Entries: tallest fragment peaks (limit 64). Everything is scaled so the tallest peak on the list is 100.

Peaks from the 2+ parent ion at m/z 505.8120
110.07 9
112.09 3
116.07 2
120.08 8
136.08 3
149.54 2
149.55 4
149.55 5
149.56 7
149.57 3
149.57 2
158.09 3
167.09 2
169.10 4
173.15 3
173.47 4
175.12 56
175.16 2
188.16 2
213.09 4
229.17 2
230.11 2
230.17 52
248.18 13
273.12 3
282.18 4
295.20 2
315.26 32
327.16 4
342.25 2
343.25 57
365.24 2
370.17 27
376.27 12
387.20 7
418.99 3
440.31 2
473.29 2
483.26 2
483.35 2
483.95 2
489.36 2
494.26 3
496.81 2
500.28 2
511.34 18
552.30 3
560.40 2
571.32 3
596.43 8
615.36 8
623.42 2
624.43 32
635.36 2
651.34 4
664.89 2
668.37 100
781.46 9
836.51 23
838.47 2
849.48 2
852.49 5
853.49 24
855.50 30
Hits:
1) [+229.1629]-LPALPDR, probability 95%
Molecular formula: C43[13C]4H80N11[15N]O12; Calculated mass: 1009.6123 Da; Precursor error: -2.8 ppm; Backbone bonds with an ion: 5 of 6; From protein: Nucleoporin NUP133 (NUP133, G0S9A7); Position in protein: 128-134
Marked peaks: 112.09 -> immonium R-NH3; 158.09 -> y1-NH3; 169.10 -> int PA; 175.12 -> y1; 213.09 -> int PD; 230.17 -> whole tag; 273.12 -> y2-NH3; 282.18 -> int PAL; 315.26 -> a1; 343.25 -> b1; 370.17 -> y3-NH3; 387.20 -> y3; 440.31 -> b2; 483.26 -> y4-NH3; 483.35 -> a3; 494.26 -> int PALPD; 496.81 -> precursor-H2O^2; 500.28 -> y4; 511.34 -> b3; 571.32 -> y5; 596.43 -> a4; 624.43 -> b4; 651.34 -> y6-NH3; 668.37 -> y6; 836.51 -> b6

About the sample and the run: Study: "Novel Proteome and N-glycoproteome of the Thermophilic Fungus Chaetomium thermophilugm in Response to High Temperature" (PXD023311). Sample: Thermochaetoides thermophila. Enzyme used for proteolysis: trypsin. MS instrument: Q Exactive Plus | fragmentation: HCD.